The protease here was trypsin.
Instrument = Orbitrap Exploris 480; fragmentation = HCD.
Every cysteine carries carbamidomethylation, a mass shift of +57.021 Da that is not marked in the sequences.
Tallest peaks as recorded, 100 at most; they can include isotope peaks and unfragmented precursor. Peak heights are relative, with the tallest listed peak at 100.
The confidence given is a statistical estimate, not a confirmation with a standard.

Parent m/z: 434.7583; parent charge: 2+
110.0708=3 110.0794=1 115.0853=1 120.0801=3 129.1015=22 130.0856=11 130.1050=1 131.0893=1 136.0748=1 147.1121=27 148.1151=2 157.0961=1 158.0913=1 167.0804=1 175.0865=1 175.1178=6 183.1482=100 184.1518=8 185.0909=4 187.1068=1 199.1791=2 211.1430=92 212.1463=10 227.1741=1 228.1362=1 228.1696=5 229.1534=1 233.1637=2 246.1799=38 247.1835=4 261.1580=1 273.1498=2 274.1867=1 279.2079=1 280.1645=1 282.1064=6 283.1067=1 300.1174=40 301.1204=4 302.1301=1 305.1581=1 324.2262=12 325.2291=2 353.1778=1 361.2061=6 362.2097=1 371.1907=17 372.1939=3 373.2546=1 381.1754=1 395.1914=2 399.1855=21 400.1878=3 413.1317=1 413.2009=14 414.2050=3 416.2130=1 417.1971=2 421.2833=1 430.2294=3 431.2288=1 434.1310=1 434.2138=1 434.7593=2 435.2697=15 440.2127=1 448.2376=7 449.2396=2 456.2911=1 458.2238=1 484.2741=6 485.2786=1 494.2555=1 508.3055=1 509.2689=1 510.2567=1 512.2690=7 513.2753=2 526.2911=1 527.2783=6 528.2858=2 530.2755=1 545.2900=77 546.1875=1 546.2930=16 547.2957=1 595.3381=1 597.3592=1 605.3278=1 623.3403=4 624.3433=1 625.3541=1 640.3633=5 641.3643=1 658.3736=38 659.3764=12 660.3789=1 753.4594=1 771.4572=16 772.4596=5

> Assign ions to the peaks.
129.10 -> y1-H2O | 130.09 -> y1-NH3 | 130.11 -> y1-H2O isotope | 131.09 -> y1-NH3 isotope | 147.11 -> y1 | 148.12 -> y1 isotope | 157.10 -> internal PS-CO | 167.08 -> internal PS-H2O | 183.15 -> a2 | 184.15 -> a2 isotope | 185.09 -> internal PS | 199.18 -> internal LL-CO | 211.14 -> b2 | 212.15 -> b2 isotope | 227.17 -> internal LL | 228.17 -> y2-H2O | 229.15 -> y2-NH3 | 246.18 -> y2 | 247.18 -> y2 isotope | 273.15 -> y5++ | 282.11 -> internal PSD-H2O | 283.11 -> internal PSD-H2O isotope | 300.12 -> internal PSD | 301.12 -> internal PSD isotope | 324.23 -> b3 | 325.23 -> b3 isotope | 361.21 -> y3 | 362.21 -> y3 isotope | 399.19 -> internal PSDV | 400.19 -> internal PSDV isotope | 413.20 -> internal LPSD | 414.21 -> internal LPSD isotope | 421.28 -> b4 | 430.23 -> y4-H2O | 431.23 -> y4-H2O isotope | 434.76 -> p++ | 448.24 -> y4 | 449.24 -> y4 isotope | 508.31 -> b5 | 527.28 -> y5-H2O | 528.29 -> y5-H2O isotope | 545.29 -> y5 | 546.29 -> y5 isotope | 547.30 -> y5 2nd isotope | 595.34 -> a6 | 605.33 -> b6-H2O | 623.34 -> b6 | 624.34 -> b6 isotope | 640.36 -> y6-H2O | 641.36 -> y6-H2O isotope | 658.37 -> y6 | 659.38 -> y6 isotope | 660.38 -> y6 2nd isotope | 771.46 -> y7 | 772.46 -> y7 isotope

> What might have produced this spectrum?
PLLPSDVK
Assignment confidence: 99%
Runners-up: n/a

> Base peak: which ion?
The peak at m/z 183.1482 is a2: the first 2 residues (PL), charge 1+, minus CO.

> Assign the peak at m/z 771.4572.
m/z 771.4572 is assigned as y7, that is, the last 7 residues (LLPSDVK), charge 1+.

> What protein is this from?
Helicase MOV-10 (MOV10, Q9HCE1), residues 482 to 489.